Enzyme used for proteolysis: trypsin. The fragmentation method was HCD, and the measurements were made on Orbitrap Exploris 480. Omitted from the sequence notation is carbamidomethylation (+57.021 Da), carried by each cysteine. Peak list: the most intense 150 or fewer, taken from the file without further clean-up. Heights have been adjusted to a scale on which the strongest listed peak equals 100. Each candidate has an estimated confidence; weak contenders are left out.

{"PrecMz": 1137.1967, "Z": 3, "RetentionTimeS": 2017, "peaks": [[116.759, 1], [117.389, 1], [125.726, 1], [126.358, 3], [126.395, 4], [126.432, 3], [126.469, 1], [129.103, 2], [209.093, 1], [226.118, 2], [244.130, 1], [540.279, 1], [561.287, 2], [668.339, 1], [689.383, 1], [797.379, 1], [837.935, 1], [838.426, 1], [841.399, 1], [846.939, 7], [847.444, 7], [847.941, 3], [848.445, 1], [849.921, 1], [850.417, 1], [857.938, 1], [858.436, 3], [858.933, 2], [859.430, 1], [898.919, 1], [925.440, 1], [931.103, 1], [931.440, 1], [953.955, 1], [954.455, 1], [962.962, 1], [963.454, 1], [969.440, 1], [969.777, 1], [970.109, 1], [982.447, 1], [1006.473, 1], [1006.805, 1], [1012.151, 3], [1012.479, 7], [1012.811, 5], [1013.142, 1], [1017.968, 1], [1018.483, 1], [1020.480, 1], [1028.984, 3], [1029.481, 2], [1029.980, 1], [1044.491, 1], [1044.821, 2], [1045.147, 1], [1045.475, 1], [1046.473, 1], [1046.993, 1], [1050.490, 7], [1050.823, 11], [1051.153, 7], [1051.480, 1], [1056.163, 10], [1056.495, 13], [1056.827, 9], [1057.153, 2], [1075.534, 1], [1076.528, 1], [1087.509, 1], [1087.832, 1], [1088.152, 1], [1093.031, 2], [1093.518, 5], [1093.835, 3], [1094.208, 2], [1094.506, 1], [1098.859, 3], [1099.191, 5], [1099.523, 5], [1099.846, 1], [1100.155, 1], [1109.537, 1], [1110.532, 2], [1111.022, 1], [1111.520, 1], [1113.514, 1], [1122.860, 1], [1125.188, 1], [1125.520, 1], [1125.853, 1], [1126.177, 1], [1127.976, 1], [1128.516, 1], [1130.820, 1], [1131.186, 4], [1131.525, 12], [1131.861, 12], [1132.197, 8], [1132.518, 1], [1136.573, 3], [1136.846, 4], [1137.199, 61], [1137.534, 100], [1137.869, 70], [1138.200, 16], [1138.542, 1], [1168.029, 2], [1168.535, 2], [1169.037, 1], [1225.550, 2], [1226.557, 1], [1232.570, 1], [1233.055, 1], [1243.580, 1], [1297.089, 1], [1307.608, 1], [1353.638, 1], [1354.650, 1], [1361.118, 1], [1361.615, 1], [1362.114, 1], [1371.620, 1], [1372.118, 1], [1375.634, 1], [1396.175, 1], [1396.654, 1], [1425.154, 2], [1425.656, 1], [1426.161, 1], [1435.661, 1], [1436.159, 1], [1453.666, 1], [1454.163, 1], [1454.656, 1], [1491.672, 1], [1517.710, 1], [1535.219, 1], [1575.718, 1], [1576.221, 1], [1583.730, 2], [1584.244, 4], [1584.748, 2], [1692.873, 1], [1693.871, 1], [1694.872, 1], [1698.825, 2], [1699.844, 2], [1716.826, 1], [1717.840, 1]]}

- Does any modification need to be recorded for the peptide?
  No modification to report.

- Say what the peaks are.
    561.29 y5
  689.38 y6 +K
  1075.53 y9 +EQE
  1375.63 y12 +GQD
  1028.98 y18^2
  1093.03 y19^2 +K
  1371.62 y24^2
  1435.66 y25^2 +Q
  1535.22 y27^2 +AQ
  1583.73 y28^2 +P
  1056.16 y28^3
  1098.86 y29^3 +K
  244.13 b2 +DK
  540.28 b5 +PAQ
  668.34 b6 +Q
  797.38 b7 +E
  925.44 b8 +Q
  982.45 b9 +G
  1110.53 b10 +Q
  1225.55 b11 +D
  1353.64 b12 +K
  953.96 b17^2
  1017.97 b18^2 +Q
  1168.03 b21^2 +GQD
  1232.57 b22^2 +E
  1361.12 b24^2 +QE
  1425.15 b25^2 +K
  1453.67 b26^2 +G
  1517.71 b27^2 +K
  1020.48 y18-NH3^2
  226.12 b2-H2O
  1131.19 p-H2O^3
  1131.53 p-NH3^3
  1137.20 p^3
  954.46 b17^2 iso1
  1029.48 y18^2 iso1
  1029.98 y18^2 iso2
  1056.50 y28^3 iso1
  1056.83 y28^3 iso2
  1057.15 y28^3 iso3
  1099.19 y29^3 iso1
  1099.52 y29^3 iso2
  1131.86 p-NH3^3 iso1
  1132.20 p-NH3^3 iso2
  1137.53 p^3 iso1
  1137.87 p^3 iso2
  1138.20 p^3 iso3
  1168.54 b21^2 iso1
  1169.04 b21^2 iso2
  1226.56 b11 iso1
  1354.65 b12 iso1
  1361.62 b24^2 iso1
  1362.11 b24^2 iso2
  1372.12 y24^2 iso1
  1425.66 b25^2 iso1
  1426.16 b25^2 iso2
  1436.16 y25^2 iso1
  1454.16 b26^2 iso1
  1454.66 b26^2 iso2
  1584.24 y28^2 iso1
  1584.75 y28^2 iso2

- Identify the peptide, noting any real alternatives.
  - DKPAQQEQGQDKPAQQEQGQDEQEKGKDEL: firm